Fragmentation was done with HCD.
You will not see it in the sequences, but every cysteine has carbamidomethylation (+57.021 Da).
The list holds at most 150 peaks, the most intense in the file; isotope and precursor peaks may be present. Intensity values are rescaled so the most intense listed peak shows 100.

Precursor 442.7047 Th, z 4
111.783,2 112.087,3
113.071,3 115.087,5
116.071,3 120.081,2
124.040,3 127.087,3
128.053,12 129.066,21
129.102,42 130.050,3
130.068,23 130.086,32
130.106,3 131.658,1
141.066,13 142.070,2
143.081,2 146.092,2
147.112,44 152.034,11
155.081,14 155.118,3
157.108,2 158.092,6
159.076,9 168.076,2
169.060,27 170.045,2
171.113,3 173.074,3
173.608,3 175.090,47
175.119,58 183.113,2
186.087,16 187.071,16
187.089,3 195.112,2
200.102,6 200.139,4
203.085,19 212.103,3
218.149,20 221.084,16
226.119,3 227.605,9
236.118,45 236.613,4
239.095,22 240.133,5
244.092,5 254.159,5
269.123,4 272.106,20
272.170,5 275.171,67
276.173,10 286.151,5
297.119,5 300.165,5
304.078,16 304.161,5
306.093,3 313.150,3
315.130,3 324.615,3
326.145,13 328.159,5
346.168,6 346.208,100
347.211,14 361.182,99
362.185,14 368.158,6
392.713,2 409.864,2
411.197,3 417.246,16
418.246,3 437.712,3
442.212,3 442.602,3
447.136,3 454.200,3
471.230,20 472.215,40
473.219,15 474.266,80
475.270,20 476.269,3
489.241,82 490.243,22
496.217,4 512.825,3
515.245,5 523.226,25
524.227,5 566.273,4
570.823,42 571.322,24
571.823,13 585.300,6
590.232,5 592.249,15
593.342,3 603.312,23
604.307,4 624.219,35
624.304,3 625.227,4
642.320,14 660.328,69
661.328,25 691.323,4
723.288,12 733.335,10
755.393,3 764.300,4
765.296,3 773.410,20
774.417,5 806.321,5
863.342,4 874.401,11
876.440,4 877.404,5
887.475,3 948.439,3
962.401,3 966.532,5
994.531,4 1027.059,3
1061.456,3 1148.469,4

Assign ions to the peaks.
y(1)+ 147.112; y(2)+ 218.149; y(3)+ 275.171; y(4)+ 346.208; y(4)++ 173.608; y(5)+ 417.246; y(6)+ 474.266; y(7)+ 603.312; y(8)+ 660.328; y(9)+ 773.410; b(2)+ 187.071; y(1)-H2O+ 129.102; y(1)-NH3+ 130.086; y(2)-H2O+ 200.139; y(7)-H2O+ 585.300; y(8)-H2O+ 642.320; b(2)-H2O+ 169.060; b(11)-NH3+ 1148.469; a(2)+ 159.076; int(GAA) 200.102; int(GEG) 244.092; int(GEGA) 315.130; y(3)+ isotope 276.173; y(4)+ isotope 347.211; y(5)+ isotope 418.246; y(6)+ isotope 475.270; y(6)+ 2nd isotope 476.269; y(8)+ isotope 661.328; y(9)+ isotope 774.417

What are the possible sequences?
EGTSNKM[Oxidation]ACLGEGAAGAK, 0.99

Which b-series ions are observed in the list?
b2.

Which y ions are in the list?
y1, y2, y3, y4, y5, y6, y7, y8 and y9.